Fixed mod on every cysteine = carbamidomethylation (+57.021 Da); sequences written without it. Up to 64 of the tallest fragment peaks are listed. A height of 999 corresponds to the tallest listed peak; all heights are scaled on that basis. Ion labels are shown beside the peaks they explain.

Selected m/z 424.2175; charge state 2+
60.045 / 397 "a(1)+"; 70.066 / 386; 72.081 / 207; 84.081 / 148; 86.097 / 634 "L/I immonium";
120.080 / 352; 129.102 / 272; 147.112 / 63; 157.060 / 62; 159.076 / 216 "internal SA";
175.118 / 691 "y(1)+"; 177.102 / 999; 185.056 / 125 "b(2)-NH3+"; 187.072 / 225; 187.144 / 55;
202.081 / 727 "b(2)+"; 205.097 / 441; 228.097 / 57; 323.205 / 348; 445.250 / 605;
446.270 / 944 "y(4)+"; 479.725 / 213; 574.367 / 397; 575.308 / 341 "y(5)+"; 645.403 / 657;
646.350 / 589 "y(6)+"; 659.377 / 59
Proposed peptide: SNAESALR - almost certain
Theoretical neutral mass: 846.4195 Da
Mass error: +1.1 ppm
Share of listed intensity explained: 46%
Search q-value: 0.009
Source protein: DUF883 domain-containing protein (PP_0085, Q88RP4)
Residues: 100-107
Order taken from the database: S1-N2, S5-L7

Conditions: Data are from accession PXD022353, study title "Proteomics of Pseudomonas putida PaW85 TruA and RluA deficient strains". Material from Pseudomonas putida KT2440 was analysed. Recorded for this sample: strain: PaW85 (KT2440 isogenic); material: whole cells; genotype: truA deletion; medium: M9 glucose + casamino acids; time: mid-log phase. Digestion enzyme: trypsin. MS/MS acquired on LTQ Orbitrap XL.